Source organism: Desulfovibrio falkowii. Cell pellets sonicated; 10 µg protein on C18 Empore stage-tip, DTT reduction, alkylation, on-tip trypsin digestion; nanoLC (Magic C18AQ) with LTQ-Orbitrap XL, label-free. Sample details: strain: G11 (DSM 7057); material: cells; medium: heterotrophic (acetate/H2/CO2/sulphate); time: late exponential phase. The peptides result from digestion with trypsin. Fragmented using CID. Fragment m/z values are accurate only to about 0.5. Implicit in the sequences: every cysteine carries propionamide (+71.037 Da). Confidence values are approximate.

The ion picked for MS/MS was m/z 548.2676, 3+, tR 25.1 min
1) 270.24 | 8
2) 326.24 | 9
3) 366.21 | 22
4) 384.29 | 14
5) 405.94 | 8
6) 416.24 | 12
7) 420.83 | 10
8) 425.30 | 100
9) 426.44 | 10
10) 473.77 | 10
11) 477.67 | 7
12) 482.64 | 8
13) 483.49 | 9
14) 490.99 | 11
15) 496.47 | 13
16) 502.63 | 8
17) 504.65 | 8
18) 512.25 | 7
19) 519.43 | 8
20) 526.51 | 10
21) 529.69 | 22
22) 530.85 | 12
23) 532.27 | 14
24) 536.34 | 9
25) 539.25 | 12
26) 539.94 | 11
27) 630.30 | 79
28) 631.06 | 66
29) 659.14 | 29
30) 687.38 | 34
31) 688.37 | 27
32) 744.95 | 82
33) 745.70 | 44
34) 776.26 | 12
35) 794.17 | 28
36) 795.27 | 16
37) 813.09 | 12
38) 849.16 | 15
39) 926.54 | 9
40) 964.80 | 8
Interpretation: GPDGGPVVDPTHQNPR [very high]
Mods: none | Theoretical neutral mass: 1641.7859 Da | Error: -3.0 ppm | Intensity explained: 54% | Cleavages seen: 8 of 15 | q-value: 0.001 | Observed mass: 1641.781 Da | Order taken from the database: G1-P2, P6-V7, P10-T11, H12-R16
Assignments: 425.30 -> y7²⁺ | 744.95 -> y14²⁺ | 630.30 -> y11²⁺ | 687.38 -> y13²⁺ | 659.14 -> y12²⁺ | 794.17 -> b9 | 795.27 -> b9 13C | 849.16 -> y7 | 532.27 -> y9²⁺ | 496.47 -> b11²⁺ | 776.26 -> b9-H2O | 473.77 -> y8-H2O²⁺ | 326.24 -> y5²⁺ | 482.64 -> y8²⁺